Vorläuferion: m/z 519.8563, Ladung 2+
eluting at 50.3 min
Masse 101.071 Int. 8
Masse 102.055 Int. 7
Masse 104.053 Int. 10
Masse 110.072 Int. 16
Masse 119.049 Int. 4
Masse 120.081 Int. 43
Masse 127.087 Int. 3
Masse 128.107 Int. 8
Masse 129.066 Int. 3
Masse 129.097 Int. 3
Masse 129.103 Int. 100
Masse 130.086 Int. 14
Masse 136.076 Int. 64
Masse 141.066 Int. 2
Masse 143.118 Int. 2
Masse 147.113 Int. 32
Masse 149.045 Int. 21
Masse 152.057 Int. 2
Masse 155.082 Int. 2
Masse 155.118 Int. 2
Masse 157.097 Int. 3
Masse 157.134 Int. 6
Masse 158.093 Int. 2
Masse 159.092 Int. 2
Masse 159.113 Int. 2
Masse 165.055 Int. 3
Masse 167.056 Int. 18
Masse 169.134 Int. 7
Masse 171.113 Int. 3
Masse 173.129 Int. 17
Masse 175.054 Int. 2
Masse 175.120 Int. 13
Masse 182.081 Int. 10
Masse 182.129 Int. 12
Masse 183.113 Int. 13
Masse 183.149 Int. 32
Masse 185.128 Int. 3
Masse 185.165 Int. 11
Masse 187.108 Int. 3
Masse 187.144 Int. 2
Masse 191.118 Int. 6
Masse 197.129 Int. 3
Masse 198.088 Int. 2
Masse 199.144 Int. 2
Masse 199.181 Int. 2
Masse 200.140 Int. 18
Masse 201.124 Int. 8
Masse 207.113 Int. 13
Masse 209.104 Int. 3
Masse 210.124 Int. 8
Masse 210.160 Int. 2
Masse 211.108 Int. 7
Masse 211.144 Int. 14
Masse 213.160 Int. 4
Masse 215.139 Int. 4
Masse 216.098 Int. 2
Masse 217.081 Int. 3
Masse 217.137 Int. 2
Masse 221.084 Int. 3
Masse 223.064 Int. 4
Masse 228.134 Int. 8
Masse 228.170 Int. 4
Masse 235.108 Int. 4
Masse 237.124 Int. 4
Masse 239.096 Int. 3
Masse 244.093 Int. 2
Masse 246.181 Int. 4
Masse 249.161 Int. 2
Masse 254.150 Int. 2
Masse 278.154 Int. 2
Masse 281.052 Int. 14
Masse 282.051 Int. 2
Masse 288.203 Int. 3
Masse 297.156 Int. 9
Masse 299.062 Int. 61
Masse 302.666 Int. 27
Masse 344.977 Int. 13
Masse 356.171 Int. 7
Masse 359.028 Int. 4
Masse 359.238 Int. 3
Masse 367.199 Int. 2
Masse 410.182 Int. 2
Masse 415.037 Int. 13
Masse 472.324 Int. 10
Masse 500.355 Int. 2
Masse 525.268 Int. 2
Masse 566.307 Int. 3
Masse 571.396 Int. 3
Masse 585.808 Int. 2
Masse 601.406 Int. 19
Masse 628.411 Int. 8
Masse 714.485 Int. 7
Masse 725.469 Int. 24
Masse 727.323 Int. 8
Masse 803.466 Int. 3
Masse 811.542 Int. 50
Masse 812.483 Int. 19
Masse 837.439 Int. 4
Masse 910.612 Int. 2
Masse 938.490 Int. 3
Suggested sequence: KVPITVLLR, probability 90%
Modifications: none
Molecular formula: C49H91N13O11
Monoisotopic mass: 1037.6961 Da
Neutral mass: 1037.698 Da
Order not shown by the fragments: V6-L7
Fragment ions:
158.093 → y1-NH3
175.120 → y1
210.160 → b2-H2O
211.144 → b2-NH3
228.170 → b2
288.203 → y2
500.355 → y4
601.406 → y5
714.485 → y6
811.542 → y7
910.612 → y8

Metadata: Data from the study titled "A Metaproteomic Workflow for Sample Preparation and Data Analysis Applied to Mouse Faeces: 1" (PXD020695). The sample: organism: mouse gut metagenome; material: faeces. Digest: trypsin. The mass spectrometer used was Q Exactive HF, with HCD as the fragmentation method.